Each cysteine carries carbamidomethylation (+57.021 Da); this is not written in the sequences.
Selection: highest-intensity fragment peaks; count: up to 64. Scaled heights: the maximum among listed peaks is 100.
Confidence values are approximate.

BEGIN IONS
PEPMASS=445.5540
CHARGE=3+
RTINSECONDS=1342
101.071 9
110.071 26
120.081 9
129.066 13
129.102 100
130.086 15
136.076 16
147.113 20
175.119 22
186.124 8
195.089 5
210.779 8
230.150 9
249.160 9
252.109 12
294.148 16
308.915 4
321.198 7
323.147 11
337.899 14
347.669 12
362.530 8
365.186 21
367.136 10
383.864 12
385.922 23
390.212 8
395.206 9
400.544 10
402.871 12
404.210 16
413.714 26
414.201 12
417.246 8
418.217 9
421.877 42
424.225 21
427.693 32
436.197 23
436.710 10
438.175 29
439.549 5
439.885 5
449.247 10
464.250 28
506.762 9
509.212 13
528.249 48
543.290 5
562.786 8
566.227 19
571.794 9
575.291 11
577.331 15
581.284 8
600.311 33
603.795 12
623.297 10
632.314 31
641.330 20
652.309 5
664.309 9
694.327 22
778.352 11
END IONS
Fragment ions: 101.071 a2; 110.071 immonium H; 129.066 b2; 129.102 y1-H2O; 130.086 y1-NH3; 136.076 immonium Y; 147.113 y1; 186.124 GK internal; 195.089 GH internal; 230.150 y2-CH4SO; 252.109 GGH internal; 294.148 y2; 323.147 b4; 347.669 b8^2; 365.186 y3; 367.136 GGHD internal; 383.864 y10^3; 395.206 b9-H2O^2; 402.871 y11^3; 404.210 b9^2; 417.246 y8-CH4SO^2; 421.877 y12^3; 424.225 precursor-CH4SO^3; 438.175 b5; 439.549 precursor-H2O^3; 439.885 precursor-NH3^3; 449.247 y8^2; 464.250 y4-CH4SO; 506.762 y9^2; 509.212 b6; 528.249 y4; 543.290 y10-CH4SO^2; 566.227 b7; 575.291 y10^2; 577.331 y5-CH4SO; 600.311 y12-CH4SO^2; 632.314 y12^2; 641.330 y5; 694.327 b8
Interpretation: AGGHDAGKLYAM(ox)K (0.99)
Elemental formula: C57H91N17O18S; Monoisotopic mass: 1333.6449 Da; Precursor mass error: -3.5 ppm; Intensity explained: 70%; From protein: Ribosomal protein S6 kinase alpha-4 (RPS6KA4, O75676); Position in protein: 53-65; Measured neutral mass: 1333.640 Da

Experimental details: Source organism: Homo sapiens. Experimental condition: material: cultured breast cancer cells; fraction: 01. Protease used: trypsin. Fragmented by HCD.